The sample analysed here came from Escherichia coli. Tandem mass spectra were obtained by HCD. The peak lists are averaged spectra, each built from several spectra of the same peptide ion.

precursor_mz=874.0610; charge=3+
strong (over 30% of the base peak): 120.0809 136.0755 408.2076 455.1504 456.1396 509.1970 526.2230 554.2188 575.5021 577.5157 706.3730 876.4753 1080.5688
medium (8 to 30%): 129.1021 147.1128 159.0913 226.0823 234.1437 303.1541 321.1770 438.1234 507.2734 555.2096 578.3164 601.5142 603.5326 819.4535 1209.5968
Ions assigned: 706.3730: y8, 876.4753: y10, 120.0809: immonium F, 136.0755: immonium Y, 1080.5688: y12, 456.1396: b5, 408.2076: y4, 438.1234: b5-H2O, 555.2096: b6, 507.2734: y5, 819.4535: y9, 578.3164: y6, 1209.5968: y13, 321.1770: y3, 129.1021: y1-H2O, 147.1128: y1, 234.1437: y2
Hits:
#1 Q(-17.03)N(+0.98)GDGVGGSITYDYEGFGIGAAVSSSK	99%
PTMs: cyclisation to pyroglutamate on Q1 and deamidation on N2 | Molecular formula: C113H166N28O44 | Matched intensity: 64% | Bonds covered: 13 of 26